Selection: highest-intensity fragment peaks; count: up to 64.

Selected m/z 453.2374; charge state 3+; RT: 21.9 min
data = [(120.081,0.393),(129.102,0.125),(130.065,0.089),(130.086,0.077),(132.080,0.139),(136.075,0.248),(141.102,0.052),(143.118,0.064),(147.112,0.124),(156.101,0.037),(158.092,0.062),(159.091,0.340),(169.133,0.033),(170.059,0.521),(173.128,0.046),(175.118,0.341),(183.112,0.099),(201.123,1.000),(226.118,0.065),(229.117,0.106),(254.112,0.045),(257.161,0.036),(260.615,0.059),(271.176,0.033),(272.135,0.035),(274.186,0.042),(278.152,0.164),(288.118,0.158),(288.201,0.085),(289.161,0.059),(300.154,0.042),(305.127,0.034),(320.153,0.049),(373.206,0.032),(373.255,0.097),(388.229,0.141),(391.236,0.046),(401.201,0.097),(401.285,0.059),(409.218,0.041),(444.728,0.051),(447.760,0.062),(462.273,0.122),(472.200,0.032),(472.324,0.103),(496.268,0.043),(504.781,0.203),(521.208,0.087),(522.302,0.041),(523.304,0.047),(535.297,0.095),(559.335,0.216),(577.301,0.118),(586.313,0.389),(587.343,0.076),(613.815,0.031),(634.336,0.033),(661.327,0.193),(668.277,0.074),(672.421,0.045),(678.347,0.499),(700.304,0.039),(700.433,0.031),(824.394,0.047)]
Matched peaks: 175.12 y(1) +R, 288.20 y(2) +L, 401.29 y(3) +L, 472.32 y(4) +A, 587.34 y(5) +D, 700.43 y(6) +I, 447.76 y(7)^2+ +H(+57.02), 504.78 y(8)^2+ +N, 586.31 y(9)^2+ +Y, 158.09 y(1)-NH3, 271.18 y(2)-NH3, 496.27 y(8)-NH3^2+, 577.30 y(9)-H2O^2+, 300.15 int IDA, 136.08 immonium Y, 159.09 immonium W
Possible sequences:
#1 WYNH(+57.02)IDALLR (prob. 75%)
Observed mass: 1356.690 Da

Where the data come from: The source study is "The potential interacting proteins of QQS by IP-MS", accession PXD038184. Sampled organism(s): Arabidopsis thaliana. Sample conditions: material: anthers; time: flower stage 12-15; extract: immunoprecipitate. The digesting enzyme was trypsin. Setup: LTQ, HCD.